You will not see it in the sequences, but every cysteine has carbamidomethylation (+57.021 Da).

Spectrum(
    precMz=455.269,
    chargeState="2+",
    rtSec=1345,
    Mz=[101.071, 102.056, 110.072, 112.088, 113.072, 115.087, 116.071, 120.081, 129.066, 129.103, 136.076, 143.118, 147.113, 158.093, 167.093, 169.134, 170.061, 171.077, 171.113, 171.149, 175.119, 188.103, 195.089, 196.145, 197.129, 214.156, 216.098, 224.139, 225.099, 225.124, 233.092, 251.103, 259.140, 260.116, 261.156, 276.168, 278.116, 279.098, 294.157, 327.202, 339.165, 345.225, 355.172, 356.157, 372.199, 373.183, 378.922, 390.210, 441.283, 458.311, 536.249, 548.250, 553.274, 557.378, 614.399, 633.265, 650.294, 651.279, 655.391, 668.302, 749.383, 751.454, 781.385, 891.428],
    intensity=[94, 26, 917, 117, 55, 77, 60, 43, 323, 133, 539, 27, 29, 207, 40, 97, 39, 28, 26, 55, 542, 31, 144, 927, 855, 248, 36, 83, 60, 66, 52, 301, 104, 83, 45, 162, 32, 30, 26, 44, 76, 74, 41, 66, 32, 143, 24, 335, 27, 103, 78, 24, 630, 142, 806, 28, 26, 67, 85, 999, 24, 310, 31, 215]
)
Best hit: ASHGVIGIR
Confidence: 0.99
PTMs: none | Elemental formula: C39H68N14O11 | Calculated monoisotopic mass: 908.5192 Da | Order not fixed by the main ion series: A1-S2, G7-I8
Ions assigned:
* 110.07 = Imm-H
* 112.09 = Imm-R-NH3
* 158.09 = y_1-NH3
* 175.12 = y_1
* 294.16 = internal HGV
* 327.20 = internal GVIG
* 345.23 = y_3
* 441.28 = y_4-NH3
* 458.31 = y_4
* 557.38 = y_5
* 614.40 = y_6
* 751.45 = y_7
Likely interfering peptide: QIDYNTR (2+, m/z 455.23): y_2 276.17, y_3 390.21, y_4 553.27, y_5 668.30, y_6 781.39

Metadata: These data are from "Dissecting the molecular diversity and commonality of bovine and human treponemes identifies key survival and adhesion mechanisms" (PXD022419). Sample conditions: material: cell pellet. The peptides result from digestion with trypsin. These spectra were measured on Q Exactive.